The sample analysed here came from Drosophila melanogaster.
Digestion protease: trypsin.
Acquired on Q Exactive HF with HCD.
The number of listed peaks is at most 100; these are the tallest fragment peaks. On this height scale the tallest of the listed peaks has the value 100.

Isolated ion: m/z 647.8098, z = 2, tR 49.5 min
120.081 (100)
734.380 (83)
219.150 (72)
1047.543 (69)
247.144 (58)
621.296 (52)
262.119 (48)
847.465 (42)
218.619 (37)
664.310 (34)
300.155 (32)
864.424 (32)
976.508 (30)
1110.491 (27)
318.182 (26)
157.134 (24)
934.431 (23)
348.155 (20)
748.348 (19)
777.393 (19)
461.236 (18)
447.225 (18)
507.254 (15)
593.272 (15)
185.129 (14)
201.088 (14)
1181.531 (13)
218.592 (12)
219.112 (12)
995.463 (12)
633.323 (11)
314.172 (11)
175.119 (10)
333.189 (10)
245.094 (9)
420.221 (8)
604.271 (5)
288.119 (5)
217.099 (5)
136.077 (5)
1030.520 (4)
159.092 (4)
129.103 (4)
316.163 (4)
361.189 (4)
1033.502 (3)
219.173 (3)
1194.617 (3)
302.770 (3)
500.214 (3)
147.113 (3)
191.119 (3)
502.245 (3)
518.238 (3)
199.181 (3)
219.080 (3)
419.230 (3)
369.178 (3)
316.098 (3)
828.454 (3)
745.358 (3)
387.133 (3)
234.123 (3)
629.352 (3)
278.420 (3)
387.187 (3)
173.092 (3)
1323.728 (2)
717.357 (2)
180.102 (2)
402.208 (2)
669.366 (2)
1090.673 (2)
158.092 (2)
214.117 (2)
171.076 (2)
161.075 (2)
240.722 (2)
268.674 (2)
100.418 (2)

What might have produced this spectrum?
IADMSLAMESAR
Reliability: 99%
Could also be: -

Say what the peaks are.
157.134: a2; 158.092: y1-NH3; 175.119: y1; 185.129: b2; 288.119: ESA internal; 300.155: b3; 316.163: y3-NH3; 333.189: y3; 500.214: b5-H2O; 593.272: y5; 664.310: y6; 777.393: y7; 864.424: y8; 995.463: y9; 1110.491: y10; 1181.531: y11

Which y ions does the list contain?
y1, y3, y5, y6, y7, y8, y9, y10 and y11.

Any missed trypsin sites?
None.

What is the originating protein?
Short-chain specific acyl-CoA dehydrogenase, mitochondrial (Arc42, Q9VDT1), residues 307 to 318.